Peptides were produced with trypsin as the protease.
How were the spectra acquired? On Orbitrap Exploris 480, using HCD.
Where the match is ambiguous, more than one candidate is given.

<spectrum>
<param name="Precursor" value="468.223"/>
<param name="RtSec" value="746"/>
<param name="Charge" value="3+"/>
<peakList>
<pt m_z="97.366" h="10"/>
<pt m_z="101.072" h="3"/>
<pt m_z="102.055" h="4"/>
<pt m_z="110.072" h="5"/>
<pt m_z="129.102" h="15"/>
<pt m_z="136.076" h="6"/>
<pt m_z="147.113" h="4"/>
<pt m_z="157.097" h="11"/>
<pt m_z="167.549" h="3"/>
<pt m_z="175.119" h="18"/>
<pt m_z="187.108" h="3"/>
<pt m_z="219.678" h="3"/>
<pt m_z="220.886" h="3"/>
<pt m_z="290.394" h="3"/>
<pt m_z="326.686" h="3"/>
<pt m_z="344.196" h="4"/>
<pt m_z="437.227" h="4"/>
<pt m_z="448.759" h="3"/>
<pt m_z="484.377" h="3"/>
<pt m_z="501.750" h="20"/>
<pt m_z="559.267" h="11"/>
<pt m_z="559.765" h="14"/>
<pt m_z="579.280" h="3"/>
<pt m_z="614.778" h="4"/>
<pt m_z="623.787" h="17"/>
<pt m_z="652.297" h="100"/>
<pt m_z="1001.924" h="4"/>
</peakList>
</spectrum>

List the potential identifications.
VGEDEGEQRIDR
Probability correct: 0.99
Other possibilities: none

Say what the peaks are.
y11^2 652.297
y8^2 501.750
y1 175.119
y10^2 623.787
a2 129.102
y9^2 isotope 559.765
y9^2 559.267
b2 157.097
y7^2 437.227
b11^2 614.778
y5^2 344.196
imm E 102.055
imm Q 101.072